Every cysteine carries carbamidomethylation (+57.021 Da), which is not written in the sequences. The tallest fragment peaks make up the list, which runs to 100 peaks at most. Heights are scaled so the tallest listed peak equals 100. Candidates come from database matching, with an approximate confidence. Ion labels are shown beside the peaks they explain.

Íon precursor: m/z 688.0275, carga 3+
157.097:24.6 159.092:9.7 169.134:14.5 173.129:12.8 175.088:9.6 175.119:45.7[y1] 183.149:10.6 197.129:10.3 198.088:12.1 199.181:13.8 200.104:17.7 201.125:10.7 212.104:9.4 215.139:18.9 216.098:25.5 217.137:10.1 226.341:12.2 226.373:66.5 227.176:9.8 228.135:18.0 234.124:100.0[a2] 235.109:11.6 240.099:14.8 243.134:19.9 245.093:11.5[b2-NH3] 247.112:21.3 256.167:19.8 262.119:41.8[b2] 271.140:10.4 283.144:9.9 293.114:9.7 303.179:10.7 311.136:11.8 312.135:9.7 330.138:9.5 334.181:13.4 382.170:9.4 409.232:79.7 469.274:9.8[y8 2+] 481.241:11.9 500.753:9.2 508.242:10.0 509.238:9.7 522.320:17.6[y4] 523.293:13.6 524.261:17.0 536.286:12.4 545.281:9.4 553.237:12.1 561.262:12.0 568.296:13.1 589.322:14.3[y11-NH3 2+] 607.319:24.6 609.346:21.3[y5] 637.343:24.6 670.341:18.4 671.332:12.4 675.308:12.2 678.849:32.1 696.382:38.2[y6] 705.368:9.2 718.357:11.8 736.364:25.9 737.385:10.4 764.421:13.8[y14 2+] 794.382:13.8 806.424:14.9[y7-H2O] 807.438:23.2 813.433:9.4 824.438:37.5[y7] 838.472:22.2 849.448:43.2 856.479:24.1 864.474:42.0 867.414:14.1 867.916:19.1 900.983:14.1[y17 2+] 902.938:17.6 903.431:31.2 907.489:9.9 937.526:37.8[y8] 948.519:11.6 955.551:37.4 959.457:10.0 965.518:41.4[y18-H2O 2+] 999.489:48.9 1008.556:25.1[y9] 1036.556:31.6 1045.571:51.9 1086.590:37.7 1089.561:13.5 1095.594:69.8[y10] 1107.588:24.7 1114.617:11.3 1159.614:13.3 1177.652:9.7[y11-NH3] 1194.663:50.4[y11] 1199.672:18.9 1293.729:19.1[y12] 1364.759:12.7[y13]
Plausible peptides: {"NFSSVYAVVSALQSSPIHR": "98%"}
Calculated mass: 2061.0643 Da; Precursor mass error: -1.8 ppm; Matched intensity: 31%; Protein: Ral guanine nucleotide dissociation stimulator-like 2 (RGL2, O15211); Order taken from the database: N1-F2, S3-V5, P16-H18

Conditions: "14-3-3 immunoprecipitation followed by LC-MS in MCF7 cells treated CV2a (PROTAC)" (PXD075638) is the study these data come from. Sample species: Homo sapiens. Sample conditions: strain: MCF7; material: cells; extract: pan-14-3-3 immunoprecipitation. The digest was prepared with trypsin. Instrument used: Orbitrap Exploris 480. Fragmentation used: HCD.